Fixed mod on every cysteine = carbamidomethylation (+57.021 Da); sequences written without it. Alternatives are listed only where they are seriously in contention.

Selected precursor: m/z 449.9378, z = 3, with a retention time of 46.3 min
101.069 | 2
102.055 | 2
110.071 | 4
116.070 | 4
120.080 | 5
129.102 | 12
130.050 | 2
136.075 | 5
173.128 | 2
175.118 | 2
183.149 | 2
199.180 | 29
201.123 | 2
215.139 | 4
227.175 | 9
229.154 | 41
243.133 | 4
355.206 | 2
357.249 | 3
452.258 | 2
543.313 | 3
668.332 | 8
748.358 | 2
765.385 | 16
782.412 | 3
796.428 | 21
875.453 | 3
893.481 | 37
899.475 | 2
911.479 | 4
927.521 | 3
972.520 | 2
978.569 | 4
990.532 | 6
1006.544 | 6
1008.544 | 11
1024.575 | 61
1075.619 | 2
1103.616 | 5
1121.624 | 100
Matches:
1. ILPPTRPTDKPL (confidence 0.90)
Modified residues: none
Molecular formula: C62H106N16O17
Error: -0.5 ppm
Share of listed intensity explained: 60%
Bond coverage: 5 of 11
Precursor neutral mass: 1346.792 Da
Peak labels:
mz,ion
199.18,a2
227.18,b2
229.15,y2
355.21,internal PTR
357.25,y3
452.26,internal PPTR
668.33,internal PTRPTD
927.52,y8
1024.58,y9
1103.62,y10-H2O
1121.62,y10

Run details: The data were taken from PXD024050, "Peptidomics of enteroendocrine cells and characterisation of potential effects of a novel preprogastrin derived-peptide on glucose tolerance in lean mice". Sampled organism(s): Mus musculus. Keep in mind that nobody digested this sample with a protease before measuring it. Spectra from Q Exactive.